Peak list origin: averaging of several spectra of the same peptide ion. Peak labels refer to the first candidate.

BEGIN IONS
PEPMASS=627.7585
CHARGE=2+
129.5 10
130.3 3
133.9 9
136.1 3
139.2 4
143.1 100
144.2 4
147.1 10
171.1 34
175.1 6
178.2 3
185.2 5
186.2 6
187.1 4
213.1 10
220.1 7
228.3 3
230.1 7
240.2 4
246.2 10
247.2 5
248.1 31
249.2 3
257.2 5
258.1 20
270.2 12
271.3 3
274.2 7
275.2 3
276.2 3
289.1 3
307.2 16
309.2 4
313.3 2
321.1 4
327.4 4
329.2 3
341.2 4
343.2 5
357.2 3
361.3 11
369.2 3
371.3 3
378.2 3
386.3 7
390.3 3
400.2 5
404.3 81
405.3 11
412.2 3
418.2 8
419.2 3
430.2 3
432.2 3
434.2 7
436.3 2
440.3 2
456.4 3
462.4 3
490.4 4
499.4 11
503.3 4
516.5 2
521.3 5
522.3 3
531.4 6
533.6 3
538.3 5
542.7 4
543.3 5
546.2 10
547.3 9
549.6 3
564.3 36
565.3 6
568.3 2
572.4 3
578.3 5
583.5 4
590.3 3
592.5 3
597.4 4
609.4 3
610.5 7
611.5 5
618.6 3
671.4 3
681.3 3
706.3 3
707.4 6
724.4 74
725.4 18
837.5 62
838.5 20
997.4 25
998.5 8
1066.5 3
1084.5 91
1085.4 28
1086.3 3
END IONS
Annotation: a(2) (143.1); y(1) (147.1); b(2) (171.1); a(3) (230.1); b(3)-18 (240.2); b(3) (258.1); y(2) (307.2); y(3)-18 (386.3); a(4) (390.3); b(4)-18 (400.2); y(3) (404.3); y(3) iso1 (405.3); b(4) (418.2); y(7)^2+ (499.4); b(5) (531.4); y(4)-18 (546.2); y(4) (564.3); y(4) iso1 (565.3); y(5) (724.4); y(5) iso1 (725.4); y(6) (837.5); y(6) iso1 (838.5); y(7) (997.4); y(7) iso1 (998.5); y(8)-18 (1066.5); y(8) (1084.5); y(8) iso1 (1085.4)
Peptide candidates:
- AVSC(+57.02)LC(+57.02)C(+57.02)PC(+57.02)K - confident, 99%
Mods: carbamidomethylation on C4, carbamidomethylation on C6, carbamidomethylation on C7 and carbamidomethylation on C9 | Calculated mass: 1253.5025 Da | Share of listed intensity explained: 67% | Bond coverage: 8 of 9 | Order not fixed by the main ion series: A1-V2

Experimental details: The sample originates from Zea mays. The technique used to fragment the peptides was HCD. The fragment scans are low resolution (about ±0.5 m/z).